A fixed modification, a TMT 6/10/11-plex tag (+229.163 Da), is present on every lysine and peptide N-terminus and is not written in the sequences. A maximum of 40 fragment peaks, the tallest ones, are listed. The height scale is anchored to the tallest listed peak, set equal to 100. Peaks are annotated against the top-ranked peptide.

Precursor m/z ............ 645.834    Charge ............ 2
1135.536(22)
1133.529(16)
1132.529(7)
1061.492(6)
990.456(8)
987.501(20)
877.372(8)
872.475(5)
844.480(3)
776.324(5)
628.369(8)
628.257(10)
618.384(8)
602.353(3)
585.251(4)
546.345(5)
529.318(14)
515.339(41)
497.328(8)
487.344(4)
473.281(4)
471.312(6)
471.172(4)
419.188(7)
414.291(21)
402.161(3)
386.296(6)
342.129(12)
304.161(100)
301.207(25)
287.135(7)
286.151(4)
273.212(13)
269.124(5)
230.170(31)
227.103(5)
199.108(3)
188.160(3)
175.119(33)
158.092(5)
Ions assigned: 175.119 is y1; 304.161 is y2; 419.188 is y3; 776.324 is y6; 877.372 is y7; 990.456 is y8; 301.207 is b1; 414.291 is b2; 515.339 is b3; 872.475 is b6; 987.501 is b7; 158.092 is y1-NH3; 286.151 is y2-H2O; 287.135 is y2-NH3; 402.161 is y3-NH3; 628.257 is y5-NH3; 497.328 is b3-H2O; 628.369 is b4-H2O; 273.212 is a1; 386.296 is a2; 487.344 is a3; 844.480 is a6; 199.108 is internal PE-CO; 227.103 is internal PE; 342.129 is internal PED; 471.172 is internal PEDE; 230.170 is intact tag
Proposed peptide: ALTMPEDER [confident]
Modifications: only the fixed ones
Chemical formula: C51[13C]4H92N13[15N]O19S
Share of listed intensity explained: 80%
Protein's organism: Drosophila melanogaster
Precursor neutral mass: 1289.653 Da

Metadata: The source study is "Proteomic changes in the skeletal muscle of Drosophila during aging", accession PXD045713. Sample: Drosophila melanogaster. Sample details: run type: fraction series; strain: w1118; material: thorax (skeletal muscle), male; mixed conditions: age 1 week and 8 weeks; fraction: 9. The peptides come from proteins digested with trypsin. Mass spectrometer: Orbitrap Fusion. Fragmentation method: HCD.